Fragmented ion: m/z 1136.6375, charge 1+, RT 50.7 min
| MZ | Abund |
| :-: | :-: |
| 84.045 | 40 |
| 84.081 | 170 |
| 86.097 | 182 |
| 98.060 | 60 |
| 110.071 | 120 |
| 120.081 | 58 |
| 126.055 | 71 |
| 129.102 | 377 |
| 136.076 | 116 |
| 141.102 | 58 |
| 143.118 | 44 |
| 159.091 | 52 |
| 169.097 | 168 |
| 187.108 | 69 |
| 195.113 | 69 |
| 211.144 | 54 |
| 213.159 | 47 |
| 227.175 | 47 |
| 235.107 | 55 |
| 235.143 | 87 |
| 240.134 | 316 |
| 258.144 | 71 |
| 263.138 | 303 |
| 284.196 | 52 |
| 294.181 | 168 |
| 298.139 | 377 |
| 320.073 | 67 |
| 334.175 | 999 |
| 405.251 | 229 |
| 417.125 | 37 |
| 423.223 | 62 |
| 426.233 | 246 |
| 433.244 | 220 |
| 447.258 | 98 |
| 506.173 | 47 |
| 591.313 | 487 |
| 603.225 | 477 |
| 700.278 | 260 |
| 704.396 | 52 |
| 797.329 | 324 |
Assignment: VYAVIPAEKF
Confidence: 99%
Calculated mass: 1135.6277 Da
Explained intensity: 58%
Backbone bonds with an ion: 6 of 9
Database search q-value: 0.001
From protein: ATP synthase mitochondrial F1 complex assembly factor 1 (ATPAF1, Q5TC12)
Protein's organism: Homo sapiens
Neutral mass: 1135.630 Da
Ion assignments:
ion	m/z
b3	334.18
y5	591.31
int PAE	298.14
b2	263.14
int PAEK	426.23
a4	405.25
b4	433.24
imm(L/I)	86.10
imm(K-NH3)	84.08
y2	294.18
imm(Y)	136.08
int YAVI	447.26
a2	235.14
y3	423.22
imm(F)	120.08
y6	704.40
int AVI	284.20
imm(E-H2O)	84.05

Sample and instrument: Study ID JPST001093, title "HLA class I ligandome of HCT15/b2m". The sample analysed here came from Homo sapiens. Enzyme: none (no digestion step). Data acquired on Q Exactive.